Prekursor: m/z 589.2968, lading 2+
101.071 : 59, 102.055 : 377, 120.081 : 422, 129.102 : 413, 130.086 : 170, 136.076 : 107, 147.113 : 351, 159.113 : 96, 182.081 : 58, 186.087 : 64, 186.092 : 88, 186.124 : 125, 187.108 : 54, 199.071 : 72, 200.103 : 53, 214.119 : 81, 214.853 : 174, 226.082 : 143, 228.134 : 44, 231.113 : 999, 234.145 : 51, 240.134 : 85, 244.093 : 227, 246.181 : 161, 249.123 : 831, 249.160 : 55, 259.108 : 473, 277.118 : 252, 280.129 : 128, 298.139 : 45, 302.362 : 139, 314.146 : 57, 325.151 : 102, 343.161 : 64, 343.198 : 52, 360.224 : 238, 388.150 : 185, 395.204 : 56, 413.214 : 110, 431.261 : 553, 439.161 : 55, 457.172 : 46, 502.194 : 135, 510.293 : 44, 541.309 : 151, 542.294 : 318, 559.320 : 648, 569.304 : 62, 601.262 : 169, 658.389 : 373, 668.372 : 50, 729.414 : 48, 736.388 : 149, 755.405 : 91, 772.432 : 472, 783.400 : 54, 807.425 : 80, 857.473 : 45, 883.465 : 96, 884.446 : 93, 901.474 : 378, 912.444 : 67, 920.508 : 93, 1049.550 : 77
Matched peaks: 101.071 is imm. Q, 102.055 is a1, 120.081 is imm. F, 129.102 is y1-H2O, 130.086 is y1-NH3, 147.113 is y1, 186.087 is int(AN), 186.124 is int(NV-CO), 200.103 is int(QA), 214.119 is int(NV), 226.082 is int(EN-H2O), 228.134 is int(VQ), 244.093 is int(EN), 246.181 is y2, 249.123 is a2, 259.108 is b2-H2O, 277.118 is b2, 314.146 is int(QAN), 325.151 is int(ENV-H2O), 343.161 is int(ENV), 343.198 is y3-NH3, 360.224 is y3, 388.150 is b3-H2O, 413.214 is int(NVQA), 431.261 is y4, 502.194 is b4-H2O, 542.294 is y5-NH3, 559.320 is y5, 601.262 is b5-H2O, 658.389 is y6, 755.405 is y7-NH3, 772.432 is y7, 883.465 is y8-H2O, 884.446 is y8-NH3, 901.474 is y8
Best hit: EFENVQANVK (99%)
Chemical formula: C51H80N14O18
Monoisotopic mass: 1176.5775 Da
Precursor mass error: +1.3 ppm
Share of listed intensity explained: 72%
Bond coverage: 8 of 9
Residues whose order the peaks leave open: E1-F2

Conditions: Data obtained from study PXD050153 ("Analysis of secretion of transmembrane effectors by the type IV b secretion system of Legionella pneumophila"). The biological material was derived from Legionella pneumophila. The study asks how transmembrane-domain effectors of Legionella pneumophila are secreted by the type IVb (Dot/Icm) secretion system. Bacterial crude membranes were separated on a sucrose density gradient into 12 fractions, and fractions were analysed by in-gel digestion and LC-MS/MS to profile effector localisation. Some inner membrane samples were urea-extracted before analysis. The sample was digested using trypsin. Acquisition details: instrument Q Exactive, fragmentation HCD.